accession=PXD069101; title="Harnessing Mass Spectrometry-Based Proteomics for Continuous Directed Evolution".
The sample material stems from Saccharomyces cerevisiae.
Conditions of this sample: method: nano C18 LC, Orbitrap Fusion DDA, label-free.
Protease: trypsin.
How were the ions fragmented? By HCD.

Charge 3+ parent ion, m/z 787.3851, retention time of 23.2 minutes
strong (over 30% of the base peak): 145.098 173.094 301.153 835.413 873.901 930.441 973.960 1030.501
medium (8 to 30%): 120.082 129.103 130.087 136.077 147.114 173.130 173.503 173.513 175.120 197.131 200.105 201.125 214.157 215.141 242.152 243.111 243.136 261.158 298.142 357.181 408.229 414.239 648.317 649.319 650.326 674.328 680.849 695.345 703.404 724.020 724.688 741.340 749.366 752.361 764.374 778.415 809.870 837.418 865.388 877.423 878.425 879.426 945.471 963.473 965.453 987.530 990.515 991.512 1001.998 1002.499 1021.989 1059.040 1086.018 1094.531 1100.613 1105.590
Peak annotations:
147.114,y1
261.158,y2
408.229,y3
650.326,y5
764.374,y6
835.413,y7
963.473,y8
809.870,y13++
873.901,y14++
930.441,y15++
973.960,y16++
1030.501,y17++
1094.531,y18++
173.094,b2
301.153,b3
414.239,b4
879.426,b8
129.103,y1-H2O
130.087,y1-NH3
865.388,y14-NH3++
965.453,y16-NH3++
1021.989,y17-NH3++
1086.018,y18-NH3++
145.098,a2
173.130,internal LS-CO
200.105,internal AQ
201.125,internal LS
214.157,internal QL-CO
242.152,internal QL
243.111,internal NQ
120.082,F immonium
136.077,Y immonium
Top candidate: TAQLSLQDYLNQQANNQFNK + a sodium ion in place of a proton (+21.982 Da) (site open)
Conf.: 90%
Protein: Suppressor protein STM1 (STM1, P39015)
Location: 146-165
Neutral mass: 2359.133 Da